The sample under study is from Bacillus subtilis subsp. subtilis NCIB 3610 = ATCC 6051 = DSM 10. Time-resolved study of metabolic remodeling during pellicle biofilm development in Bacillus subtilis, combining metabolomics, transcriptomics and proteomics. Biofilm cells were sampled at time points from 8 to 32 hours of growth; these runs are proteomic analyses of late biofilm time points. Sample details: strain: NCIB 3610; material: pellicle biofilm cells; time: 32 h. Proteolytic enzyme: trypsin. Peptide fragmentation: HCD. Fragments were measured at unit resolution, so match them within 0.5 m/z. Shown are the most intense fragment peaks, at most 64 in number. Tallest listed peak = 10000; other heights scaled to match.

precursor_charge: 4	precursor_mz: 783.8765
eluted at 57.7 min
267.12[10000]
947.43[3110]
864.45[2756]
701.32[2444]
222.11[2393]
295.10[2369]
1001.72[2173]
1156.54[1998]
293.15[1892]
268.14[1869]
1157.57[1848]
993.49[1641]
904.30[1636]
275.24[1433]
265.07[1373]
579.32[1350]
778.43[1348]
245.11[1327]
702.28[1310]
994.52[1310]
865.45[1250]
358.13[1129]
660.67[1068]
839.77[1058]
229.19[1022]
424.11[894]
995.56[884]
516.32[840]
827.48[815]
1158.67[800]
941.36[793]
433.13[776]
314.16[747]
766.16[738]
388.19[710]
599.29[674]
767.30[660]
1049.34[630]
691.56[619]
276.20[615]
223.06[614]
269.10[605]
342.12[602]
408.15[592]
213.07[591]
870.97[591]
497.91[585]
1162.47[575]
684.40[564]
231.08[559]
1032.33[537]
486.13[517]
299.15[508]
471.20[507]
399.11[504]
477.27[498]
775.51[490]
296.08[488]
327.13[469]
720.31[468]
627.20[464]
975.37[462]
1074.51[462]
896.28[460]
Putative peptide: MYETEGFKLEDILDEYYEYGQQIKK
Match probability: 99%
Mods: none | Formula: C143H210N30O47S | Theoretical neutral mass: 3131.4685 Da | Mass error: +2.7 ppm | Explained intensity: 42% | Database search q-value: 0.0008 | Taxon: Bacillus subtilis | Observed mass: 3131.477 Da | Order taken from the database: M1-Y2, T4-Y16, G20-Q21
Matched peaks: a2 = 267.12 | y7 = 864.45 | y6 = 701.32 | b2 = 295.10 | y9 = 1156.54 | y9 isotope = 1157.57 | y8 = 993.49 | y2 = 275.24 | y6 isotope = 702.28 | y8 isotope = 994.52 | y7 isotope = 865.45 | b3 = 424.11 | y4 = 516.32 | y3 = 388.19 | y6-NH3 = 684.40